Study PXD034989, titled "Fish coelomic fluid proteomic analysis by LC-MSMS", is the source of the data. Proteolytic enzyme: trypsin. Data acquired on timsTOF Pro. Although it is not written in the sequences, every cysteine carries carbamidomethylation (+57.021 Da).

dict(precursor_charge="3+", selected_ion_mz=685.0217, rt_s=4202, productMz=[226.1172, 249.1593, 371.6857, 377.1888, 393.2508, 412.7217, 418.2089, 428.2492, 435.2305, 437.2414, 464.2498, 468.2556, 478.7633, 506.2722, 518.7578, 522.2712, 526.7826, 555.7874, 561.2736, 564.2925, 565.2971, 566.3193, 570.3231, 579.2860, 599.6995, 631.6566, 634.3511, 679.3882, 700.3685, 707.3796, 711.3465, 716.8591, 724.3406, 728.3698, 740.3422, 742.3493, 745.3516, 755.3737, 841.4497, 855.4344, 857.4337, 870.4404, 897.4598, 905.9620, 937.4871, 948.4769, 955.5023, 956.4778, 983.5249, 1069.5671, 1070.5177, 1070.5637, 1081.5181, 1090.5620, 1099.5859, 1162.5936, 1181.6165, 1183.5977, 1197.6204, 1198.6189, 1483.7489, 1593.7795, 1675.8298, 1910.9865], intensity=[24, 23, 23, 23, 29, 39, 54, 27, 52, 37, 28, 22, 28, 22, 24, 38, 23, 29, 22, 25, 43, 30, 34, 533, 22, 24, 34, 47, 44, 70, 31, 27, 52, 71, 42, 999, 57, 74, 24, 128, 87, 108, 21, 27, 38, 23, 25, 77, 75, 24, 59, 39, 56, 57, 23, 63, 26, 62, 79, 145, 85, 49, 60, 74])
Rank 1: AATVVQHYLNTLYGSPYR 0.99
Modified residues: none; Chemical formula: C94H141N25O27; Explained intensity: 65%; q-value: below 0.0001; Protein: Latexin (LOC115205908, A0A673ZSM0); Residues the ladder does not order: T3-Q6, P16-R18
Assignments:
435.2305  y3+
522.2712  y4+
579.2860  y5+
742.3493  y6+
371.6857  y6++
855.4344  y7+
956.4778  y8+
1070.5177  y9+
1183.5977  y10+
1483.7489  y12+
1910.9865  y16+
570.3231  b6+
707.3796  b7+
870.4404  b8+
983.5249  b9+
1198.6189  b11+
418.2089  y3-NH3+
561.2736  y5-H2O+
724.3406  y6-H2O+
1593.7795  y13-H2O+
226.1172  b3-H2O+
679.3882  a7+
428.2492  TVVQ internal